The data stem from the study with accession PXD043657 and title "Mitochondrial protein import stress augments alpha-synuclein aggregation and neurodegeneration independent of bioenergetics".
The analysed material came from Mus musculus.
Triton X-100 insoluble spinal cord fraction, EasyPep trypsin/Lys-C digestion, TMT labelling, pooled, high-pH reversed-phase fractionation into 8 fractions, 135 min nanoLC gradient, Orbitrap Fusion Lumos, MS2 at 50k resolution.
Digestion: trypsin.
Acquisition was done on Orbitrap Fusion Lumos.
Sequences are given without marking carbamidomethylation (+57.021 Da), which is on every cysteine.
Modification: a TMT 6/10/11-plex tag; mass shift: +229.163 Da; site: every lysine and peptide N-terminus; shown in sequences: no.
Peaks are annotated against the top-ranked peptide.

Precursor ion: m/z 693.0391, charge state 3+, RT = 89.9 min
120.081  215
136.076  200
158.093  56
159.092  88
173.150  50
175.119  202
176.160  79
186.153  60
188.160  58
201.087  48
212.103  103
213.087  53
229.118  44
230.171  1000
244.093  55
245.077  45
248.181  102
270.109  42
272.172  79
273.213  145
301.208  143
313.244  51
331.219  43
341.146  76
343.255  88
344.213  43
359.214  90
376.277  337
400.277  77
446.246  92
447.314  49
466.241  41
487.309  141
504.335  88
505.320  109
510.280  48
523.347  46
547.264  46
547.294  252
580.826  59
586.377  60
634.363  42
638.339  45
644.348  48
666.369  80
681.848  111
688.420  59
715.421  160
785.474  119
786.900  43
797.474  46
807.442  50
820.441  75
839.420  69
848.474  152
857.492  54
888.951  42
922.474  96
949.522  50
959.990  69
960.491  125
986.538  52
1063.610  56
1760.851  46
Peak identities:
tag ion	230.171
y1	376.277
b5	715.421
a1	273.213
b1	301.208
b3	487.309
y9^2	681.848
y2	505.320
immonium W	159.092
b2	400.277
y4	820.441
y12^2	839.420
b4	586.377
b7	857.492
b8	986.538
b12^2	786.900
y3	634.363
y13^2	888.951
ID: AVSVEAAERDWEEK
Reliability: near certain
Modified residues: only the fixed ones
Formula: C85[13C]8H147N21[15N]2O30
Calculated monoisotopic mass: 2076.0893 Da
Share of listed intensity explained: 43%
Cleavages seen: 11 of 13
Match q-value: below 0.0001
Protein match: SRC kinase signaling inhibitor 1 (Srcin1, Q9QWI6)
Location: 972-985
Observed mass: 2076.095 Da
Residues whose order the peaks leave open: R9-D10